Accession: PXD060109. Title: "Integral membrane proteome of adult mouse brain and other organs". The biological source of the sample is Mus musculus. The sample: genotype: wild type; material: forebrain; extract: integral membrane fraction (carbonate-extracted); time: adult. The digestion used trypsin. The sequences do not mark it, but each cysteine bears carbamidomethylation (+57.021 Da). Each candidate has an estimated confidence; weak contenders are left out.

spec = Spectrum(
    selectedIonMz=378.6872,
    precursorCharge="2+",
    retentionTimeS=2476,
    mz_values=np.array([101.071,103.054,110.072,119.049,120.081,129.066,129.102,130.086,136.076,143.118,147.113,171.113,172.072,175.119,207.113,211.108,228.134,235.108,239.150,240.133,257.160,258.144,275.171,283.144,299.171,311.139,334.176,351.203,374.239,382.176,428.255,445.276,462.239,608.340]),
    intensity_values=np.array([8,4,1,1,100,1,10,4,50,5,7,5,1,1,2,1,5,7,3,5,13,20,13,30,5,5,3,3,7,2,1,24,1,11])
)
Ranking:
#1 GNAYGFK (0.65)
Observed mass: 755.360 Da
Ions assigned: 120.081: immonium F, 129.102: y1-H2O, 130.086: y1-NH3, 136.076: immonium Y, 147.113: y1, 172.072: b2, 207.113: int AY-CO, 235.108: int AY, 334.176: y3-NH3, 351.203: y3